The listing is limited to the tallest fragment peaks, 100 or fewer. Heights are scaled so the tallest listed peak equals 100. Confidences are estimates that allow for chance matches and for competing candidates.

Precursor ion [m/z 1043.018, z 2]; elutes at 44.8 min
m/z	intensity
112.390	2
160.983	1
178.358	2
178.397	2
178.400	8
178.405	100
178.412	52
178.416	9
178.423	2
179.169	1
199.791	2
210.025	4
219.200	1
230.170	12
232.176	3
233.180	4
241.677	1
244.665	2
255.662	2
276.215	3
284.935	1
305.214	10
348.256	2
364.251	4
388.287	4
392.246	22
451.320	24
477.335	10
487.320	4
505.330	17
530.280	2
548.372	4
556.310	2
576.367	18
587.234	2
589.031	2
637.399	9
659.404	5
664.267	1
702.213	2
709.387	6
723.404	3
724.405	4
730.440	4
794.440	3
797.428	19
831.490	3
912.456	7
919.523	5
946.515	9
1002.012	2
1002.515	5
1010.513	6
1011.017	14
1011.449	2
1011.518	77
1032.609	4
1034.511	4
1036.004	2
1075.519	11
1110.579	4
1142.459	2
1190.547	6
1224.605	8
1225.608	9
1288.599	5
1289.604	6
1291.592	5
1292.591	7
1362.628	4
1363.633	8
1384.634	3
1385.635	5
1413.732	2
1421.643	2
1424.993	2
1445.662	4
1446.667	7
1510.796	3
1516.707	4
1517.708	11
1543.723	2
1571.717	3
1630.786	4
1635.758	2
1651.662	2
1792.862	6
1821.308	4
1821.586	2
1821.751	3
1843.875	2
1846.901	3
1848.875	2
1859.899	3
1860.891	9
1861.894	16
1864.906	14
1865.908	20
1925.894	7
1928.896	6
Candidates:
1) (+304.21)-SIAM(+15.99)ATDYDC(+57.02)WK(+304.21) 0.99
Chemical formula: C79[13C]14H143N17[15N]4O28S2
Matched intensity: 37%
Bond coverage: 11 of 11
Protein match: S-methyl-5'-thioadenosine phosphorylase (MTAP, Q13126)
Location: 214-225
Residues whose order the peaks leave open: none
Ions assigned: tag ion (305.214), a_1 (364.251), b_1 (392.246), y_1 (451.320), a_2 (477.335), b_2-H2O (487.320), b_2 (505.330), a_3 (548.372), b_3 (576.367), y_2 (637.399), b_4-CH4SO (659.404), b_4 (723.404), b_5-CH4SO (730.440), b_5 (794.440), y_3 (797.428), b_6-CH4SO (831.490), y_4 (912.456), b_7-CH4SO (946.515), b_7 (1010.513), precursor-CH4SO²⁺ (1011.017), precursor-NH3²⁺ (1034.511), y_5 (1075.519), y_6 (1190.547), b_9-CH4SO (1224.605), b_9-CH4SO 13C (1225.608), b_9 (1288.599), b_9 13C (1289.604), y_7 (1291.592), y_7 13C (1292.591), y_8 (1362.628), b_10-CH4SO (1384.634), b_10-CH4SO 13C (1385.635), y_9-CH4SO (1445.662), y_9-CH4SO 13C (1446.667), y_10-CH4SO (1516.707)

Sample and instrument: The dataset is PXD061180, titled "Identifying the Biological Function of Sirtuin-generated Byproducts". Origin (species): Homo sapiens. Conditions of this sample: strain: HCT116; material: cell lysate; extract: soluble fraction after 48-58 °C heat gradient; multiplexed treatments: water control, O-acetyl-ADP-ribose, ADP-ribose, nicotinamide, NAD, AMP (1 mM each). Enzyme used for proteolysis: trypsin. Mass spectrometer: Orbitrap Fusion Lumos. Fragmentation method: HCD.